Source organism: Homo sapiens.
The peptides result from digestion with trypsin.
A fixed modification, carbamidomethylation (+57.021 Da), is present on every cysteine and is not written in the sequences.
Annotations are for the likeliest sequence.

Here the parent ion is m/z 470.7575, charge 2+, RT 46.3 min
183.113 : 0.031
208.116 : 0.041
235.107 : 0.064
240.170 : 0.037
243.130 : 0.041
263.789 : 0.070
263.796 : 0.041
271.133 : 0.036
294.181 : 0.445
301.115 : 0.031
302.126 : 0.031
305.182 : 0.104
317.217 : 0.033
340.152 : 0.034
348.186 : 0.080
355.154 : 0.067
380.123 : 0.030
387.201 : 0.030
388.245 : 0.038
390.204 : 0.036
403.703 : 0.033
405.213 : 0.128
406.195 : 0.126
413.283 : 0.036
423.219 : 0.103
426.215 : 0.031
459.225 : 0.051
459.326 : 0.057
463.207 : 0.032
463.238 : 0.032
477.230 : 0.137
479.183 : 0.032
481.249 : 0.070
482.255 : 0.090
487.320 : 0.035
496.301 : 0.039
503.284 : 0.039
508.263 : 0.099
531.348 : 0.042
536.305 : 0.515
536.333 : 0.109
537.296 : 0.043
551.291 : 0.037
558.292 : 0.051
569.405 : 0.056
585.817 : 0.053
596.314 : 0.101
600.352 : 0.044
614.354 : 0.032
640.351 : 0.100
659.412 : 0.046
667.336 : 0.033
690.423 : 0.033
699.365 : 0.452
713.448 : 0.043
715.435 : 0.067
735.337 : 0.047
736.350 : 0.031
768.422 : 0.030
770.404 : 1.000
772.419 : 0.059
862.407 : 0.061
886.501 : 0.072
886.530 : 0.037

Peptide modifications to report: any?
No, there is none to report.

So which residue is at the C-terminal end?
Lysine, written K.

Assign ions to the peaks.
294.181 = y2 +FK | 423.219 = y3 +E | 536.305 = y4 +I | 699.365 = y5 +Y | 770.404 = y6 +A | 405.213 = b4 | 406.195 = y3-NH3 | 387.201 = b4-H2O | 235.107 = int(AY) | 477.230 = int(AYIE)

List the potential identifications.
- GIAYIEFK	99%

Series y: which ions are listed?
y2, y3, y4, y5 and y6.

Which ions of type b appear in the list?
b4.

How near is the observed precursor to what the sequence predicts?
The mass error is -6.5 ppm, as the calculated m/z is 470.7606.